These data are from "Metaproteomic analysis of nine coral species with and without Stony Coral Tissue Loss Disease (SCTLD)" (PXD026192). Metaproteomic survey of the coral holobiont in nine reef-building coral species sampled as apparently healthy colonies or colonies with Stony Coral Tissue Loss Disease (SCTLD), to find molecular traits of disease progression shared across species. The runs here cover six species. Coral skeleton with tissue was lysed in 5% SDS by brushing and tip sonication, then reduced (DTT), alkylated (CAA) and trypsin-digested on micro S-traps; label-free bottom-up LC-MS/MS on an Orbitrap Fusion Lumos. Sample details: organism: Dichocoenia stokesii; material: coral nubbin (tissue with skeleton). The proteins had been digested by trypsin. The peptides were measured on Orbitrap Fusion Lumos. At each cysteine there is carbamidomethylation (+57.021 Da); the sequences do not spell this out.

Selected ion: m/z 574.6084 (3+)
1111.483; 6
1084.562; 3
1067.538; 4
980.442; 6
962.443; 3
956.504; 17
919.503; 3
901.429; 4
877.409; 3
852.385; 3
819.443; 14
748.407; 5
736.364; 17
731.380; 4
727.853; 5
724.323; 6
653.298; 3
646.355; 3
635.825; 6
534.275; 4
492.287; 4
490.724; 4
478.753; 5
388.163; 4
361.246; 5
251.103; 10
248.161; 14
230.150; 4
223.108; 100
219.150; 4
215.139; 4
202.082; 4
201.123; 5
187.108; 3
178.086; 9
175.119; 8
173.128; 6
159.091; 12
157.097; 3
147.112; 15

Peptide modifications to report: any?
No, there is none to report.

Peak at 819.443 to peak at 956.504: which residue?
The interval measures 137.061 and matches histidine (H), residue mass 137.059.

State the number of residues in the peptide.
Residues: 14.

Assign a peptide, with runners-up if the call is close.
SYSNWQHAQQMLTK
Estimated confidence: confident, 99%
Other possibilities: none

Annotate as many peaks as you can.
223.108 -> a2; 736.364 -> y12++; 956.504 -> y8; 147.112 -> y1; 248.161 -> y2; 819.443 -> y7; 159.091 -> immonium W; 251.103 -> b2; 635.825 -> y10++; 478.753 -> y8++; 748.407 -> y6; 727.853 -> y12-NH3++; 361.246 -> y3; 202.082 -> int. SN; 534.275 -> y9-NH3++; 230.150 -> y2-H2O; 1067.538 -> y9-NH3; 388.163 -> int. SNW; 731.380 -> y6-NH3; 492.287 -> y4; 215.139 -> int. LT; 1084.562 -> y9

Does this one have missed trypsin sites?
None.

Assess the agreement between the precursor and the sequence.
That is an error of +2.5 ppm, since the calculated m/z is 574.6070.

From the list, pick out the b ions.
b2.